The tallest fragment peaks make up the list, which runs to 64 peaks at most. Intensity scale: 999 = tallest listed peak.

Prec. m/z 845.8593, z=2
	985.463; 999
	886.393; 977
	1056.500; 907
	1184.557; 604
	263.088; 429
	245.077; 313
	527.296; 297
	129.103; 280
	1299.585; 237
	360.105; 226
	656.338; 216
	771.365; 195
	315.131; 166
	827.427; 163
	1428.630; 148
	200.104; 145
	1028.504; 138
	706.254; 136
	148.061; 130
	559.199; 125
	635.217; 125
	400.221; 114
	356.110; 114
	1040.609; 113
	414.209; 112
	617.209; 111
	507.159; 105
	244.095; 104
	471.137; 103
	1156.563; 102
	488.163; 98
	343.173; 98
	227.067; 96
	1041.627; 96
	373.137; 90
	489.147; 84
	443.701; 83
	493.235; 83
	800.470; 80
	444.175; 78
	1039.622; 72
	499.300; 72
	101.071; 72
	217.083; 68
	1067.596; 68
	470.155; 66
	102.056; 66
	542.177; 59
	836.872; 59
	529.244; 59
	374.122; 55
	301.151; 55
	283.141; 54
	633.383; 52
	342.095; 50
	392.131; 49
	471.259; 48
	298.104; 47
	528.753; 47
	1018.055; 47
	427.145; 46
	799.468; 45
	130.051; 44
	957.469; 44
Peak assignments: 148.06 y1 +E, 263.09 y2 +D, 392.13 y3 +E, 507.16 y4 +D, 635.22 y5 +Q, 706.25 y6 +A, 343.17 b3 +RAD, 414.21 b4 +A, 527.30 b5 +I, 656.34 b6 +E, 771.37 b7 +D, 886.39 b8 +D, 443.70 b8^2, 985.46 b9 +V, 493.24 b9^2, 1056.50 b10 +A, 528.75 b10^2, 1184.56 b11 +Q, 1299.59 b12 +D, 1428.63 b13 +E, 130.05 y1-18, 245.08 y2-18, 374.12 y3-18, 489.15 y4-18, 617.21 y5-18, 499.30 a5, 957.47 a9, 1028.50 a10, 1156.56 a11, 200.10 int(AQ), 244.10 int(QD), 315.13 int(AQD), 342.10 int(EDD-18), 360.11 int(EDD), 373.14 int(QDE), 444.18 int(AQDE), 488.16 int(QDED), 101.07 imm Q, 102.06 imm E
Best hit: RADAIEDDVAQDEDE 99%
Mods: none; Theoretical neutral mass: 1689.6966 Da; Precursor error: +4.4 ppm; Protein's organism: Nitratidesulfovibrio vulgaris; Order taken from the database: R1-D3

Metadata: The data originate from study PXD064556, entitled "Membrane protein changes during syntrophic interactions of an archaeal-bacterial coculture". The study's record names Nitratidesulfovibrio vulgaris str. Hildenborough and Methanococcus maripaludis S2. Cleaved with trypsin. The measurements used Orbitrap Exploris 480 as the mass spectrometer and HCD for fragmentation.